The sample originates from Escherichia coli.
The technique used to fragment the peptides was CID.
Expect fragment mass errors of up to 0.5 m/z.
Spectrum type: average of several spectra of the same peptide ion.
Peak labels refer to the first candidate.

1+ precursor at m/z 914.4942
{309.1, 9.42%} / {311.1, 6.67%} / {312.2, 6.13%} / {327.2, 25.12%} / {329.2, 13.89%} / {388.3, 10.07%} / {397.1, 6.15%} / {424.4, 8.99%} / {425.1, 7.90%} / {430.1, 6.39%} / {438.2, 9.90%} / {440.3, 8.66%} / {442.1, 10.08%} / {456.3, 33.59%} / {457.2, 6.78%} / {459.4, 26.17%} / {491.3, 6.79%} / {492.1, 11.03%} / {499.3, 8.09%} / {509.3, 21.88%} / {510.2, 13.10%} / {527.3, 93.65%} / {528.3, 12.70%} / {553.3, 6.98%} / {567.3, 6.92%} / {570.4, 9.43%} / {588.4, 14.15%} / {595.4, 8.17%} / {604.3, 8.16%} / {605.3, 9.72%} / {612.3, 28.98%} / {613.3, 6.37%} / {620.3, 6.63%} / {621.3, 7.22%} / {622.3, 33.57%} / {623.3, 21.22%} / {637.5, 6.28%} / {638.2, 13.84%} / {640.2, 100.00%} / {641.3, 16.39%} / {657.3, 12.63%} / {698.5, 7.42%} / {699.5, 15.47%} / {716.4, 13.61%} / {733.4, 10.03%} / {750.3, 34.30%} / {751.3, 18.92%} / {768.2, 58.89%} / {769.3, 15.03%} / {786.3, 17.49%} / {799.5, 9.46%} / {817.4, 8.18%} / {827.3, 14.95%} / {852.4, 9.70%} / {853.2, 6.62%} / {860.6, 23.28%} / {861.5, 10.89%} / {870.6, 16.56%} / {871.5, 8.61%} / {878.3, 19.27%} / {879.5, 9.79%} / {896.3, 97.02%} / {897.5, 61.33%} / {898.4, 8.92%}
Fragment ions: 388.3: y3, 459.4: y4, 588.4: y5, 716.4: y6, 817.4: y7, 327.2: b3, 456.3: b4, 527.3: b5, 570.4: y5-H2O, 799.5: y7-H2O, 438.2: b4-H2O, 509.3: b5-H2O, 622.3: b6-H2O, 750.3: b7-H2O, 499.3: a5, 457.2: b4 M+1, 528.3: b5 M+1, 751.3: b7-H2O M+1
Top hit: PTQEAIQK - 0.99
Modified residues: none; Calculated mass: 913.4869 Da; Intensity explained: 33%; Taxon: Escherichia coli; Order taken from the database: I6-K8